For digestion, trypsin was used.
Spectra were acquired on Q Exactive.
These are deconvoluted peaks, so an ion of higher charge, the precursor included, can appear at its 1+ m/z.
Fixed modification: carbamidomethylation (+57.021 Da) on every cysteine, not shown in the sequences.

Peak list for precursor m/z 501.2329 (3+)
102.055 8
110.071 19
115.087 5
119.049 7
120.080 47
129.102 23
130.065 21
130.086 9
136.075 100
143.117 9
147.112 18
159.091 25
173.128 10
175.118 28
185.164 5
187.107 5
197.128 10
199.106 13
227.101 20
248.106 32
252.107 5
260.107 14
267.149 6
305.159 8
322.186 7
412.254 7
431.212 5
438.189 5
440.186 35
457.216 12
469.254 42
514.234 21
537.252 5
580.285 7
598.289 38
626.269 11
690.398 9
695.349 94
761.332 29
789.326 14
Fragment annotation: 102.055 = a1 | 120.080 = F immonium | 136.075 = Y immonium | 159.091 = W immonium | 175.118 = y1 | 199.106 = int(PE-CO) | 227.101 = int(PE) | 305.159 = y2-NH3 | 322.186 = y2 | 440.186 = b4-H2O | 469.254 = y3 | 514.234 = y7-NH3++ | 580.285 = y4-H2O | 626.269 = b5-H2O | 695.349 = y5 | 789.326 = b6-H2O
Suggested sequence: EDGRWYPEFFR, high, 99%
Molecular formula: C71H92N18O19
Error: -1.2 ppm
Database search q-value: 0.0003
Order not shown by the fragments: E1-Y6, P7-E8